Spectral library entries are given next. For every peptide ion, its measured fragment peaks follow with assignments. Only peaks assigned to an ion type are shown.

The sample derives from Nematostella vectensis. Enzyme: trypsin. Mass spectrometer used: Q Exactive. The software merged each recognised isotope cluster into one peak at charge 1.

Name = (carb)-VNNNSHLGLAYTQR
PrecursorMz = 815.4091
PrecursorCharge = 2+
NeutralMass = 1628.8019
m/z | relative abundance | assignment
---: | ---: | ---:
115.087 | 5 | a1
136.076 | 5 | immonium Y
143.081 | 5 | b1
175.119 | 16 | y1
229.093 | 8 | internal NN
404.223 | 8 | y3
567.292 | 14 | y4
638.323 | 24 | y5
692.278 | 5 | b6-17
709.302 | 12 | b6
751.408 | 10 | y6
808.429 | 70 | y7
822.388 | 7 | b7
921.517 | 44 | y8
1058.573 | 30 | y9
1063.533 | 5 | b10
1145.605 | 20 | y10
1259.649 | 4 | y11
1373.693 | 12 | y12
1470.719 | 10 | y13-17
1487.732 | 35 | y13
1629.799 | 100 | precursor
$$$$
Confidence: 0.85

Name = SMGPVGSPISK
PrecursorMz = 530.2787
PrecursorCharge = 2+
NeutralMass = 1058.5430
m/z | relative abundance | assignment
---: | ---: | ---:
84.081 | 24 | immonium K-17
86.097 | 30 | immonium L/I
104.053 | 12 | immonium M
127.087 | 41 | internal GP-28
129.102 | 28 | y1-18
147.113 | 9 | y1
155.081 | 56 | internal GP
169.134 | 21 | internal PV-28
183.114 | 3 | internal IS-18
191.085 | 98 | a2
197.128 | 11 | internal PV
201.123 | 3 | internal IS
219.080 | 37 | b2
234.145 | 15 | y2
254.149 | 23 | internal GPV
276.100 | 6 | b3
412.238 | 4 | y9-18^2+
444.281 | 25 | y4
588.335 | 90 | y6
687.401 | 40 | y7
784.456 | 95 | y8
841.478 | 100 | y9
$$$$
Confidence: 0.99

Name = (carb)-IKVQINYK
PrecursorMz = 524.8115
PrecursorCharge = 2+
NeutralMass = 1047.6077
m/z | relative abundance | assignment
---: | ---: | ---:
84.081 | 23 | immonium K-17
86.097 | 100 | immonium L/I
129.102 | 27 | a1
130.086 | 5 | y1-17
136.076 | 9 | immonium Y
147.113 | 9 | y1
228.135 | 6 | internal VQ
268.166 | 10 | b2-17
285.192 | 10 | b2
310.177 | 3 | y2
356.229 | 3 | internal KVQ
424.219 | 7 | y3
537.304 | 8 | y4
648.337 | 3 | y5-17
665.362 | 9 | y5
764.429 | 26 | y6
885.478 | 4 | b7-17
892.521 | 6 | y7
$$$$
Confidence: 0.85

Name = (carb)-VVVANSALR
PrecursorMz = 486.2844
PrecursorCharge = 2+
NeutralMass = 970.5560
m/z | relative abundance | assignment
---: | ---: | ---:
72.081 | 62 | immonium V
86.097 | 100 | immonium L/I
87.056 | 4 | immonium N
115.087 | 21 | a1
143.082 | 31 | b1
143.118 | 6 | internal VA-28
171.113 | 4 | internal VA
171.149 | 8 | internal VV-28
175.119 | 13 | y1
199.144 | 5 | internal VV
242.150 | 24 | b2
341.218 | 6 | b3
560.316 | 10 | y5
631.353 | 21 | y6
730.420 | 18 | y7
829.484 | 4 | y8
$$$$
Confidence: 0.85